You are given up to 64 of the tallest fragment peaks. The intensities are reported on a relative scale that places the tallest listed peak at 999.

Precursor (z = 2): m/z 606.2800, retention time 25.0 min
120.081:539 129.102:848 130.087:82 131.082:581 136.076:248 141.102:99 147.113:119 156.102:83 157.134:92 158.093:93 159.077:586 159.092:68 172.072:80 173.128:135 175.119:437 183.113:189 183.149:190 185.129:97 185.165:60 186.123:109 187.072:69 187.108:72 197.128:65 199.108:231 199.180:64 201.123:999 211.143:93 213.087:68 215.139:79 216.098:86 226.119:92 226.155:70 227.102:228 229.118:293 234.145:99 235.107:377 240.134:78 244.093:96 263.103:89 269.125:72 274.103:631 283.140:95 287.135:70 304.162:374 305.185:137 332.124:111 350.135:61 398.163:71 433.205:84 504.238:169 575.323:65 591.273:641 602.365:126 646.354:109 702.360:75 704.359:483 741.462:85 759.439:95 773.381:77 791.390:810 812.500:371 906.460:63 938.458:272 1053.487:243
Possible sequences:
1) SADFSLSAEER (confidence 99%)
Bonds covered: 9 of 10
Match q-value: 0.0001
Source protein: Profilin (AA0117_g692, A0A177DVN9)
Residues: 34-44
Specificity: one end was not made by the enzyme
Residues the ladder does not order: S1-A2
Matched peaks: 175.119 [y1], 304.162 [y2], 433.205 [y3], 504.238 [y4], 591.273 [y5], 704.359 [y6], 791.390 [y7], 938.458 [y8], 1053.487 [y9], 159.077 [b2], 274.103 [b3], 158.093 [y1-NH3], 287.135 [y2-NH3], 773.381 [y7-H2O], 131.082 [a2], 173.128 [internal SL-CO], 183.113 [internal SL-H2O], 187.072 [internal AD], 201.123 [internal SL], 235.107 [internal FS], 263.103 [internal DF], 332.124 [internal DFS-H2O], 350.135 [internal DFS], 120.081 [imm F]

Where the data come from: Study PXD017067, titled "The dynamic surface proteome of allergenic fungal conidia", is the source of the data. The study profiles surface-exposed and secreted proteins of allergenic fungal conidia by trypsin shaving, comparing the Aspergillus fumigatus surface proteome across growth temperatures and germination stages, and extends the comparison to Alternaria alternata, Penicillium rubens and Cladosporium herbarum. The enzyme used for digestion was trypsin. Note that the instrument was Q Exactive.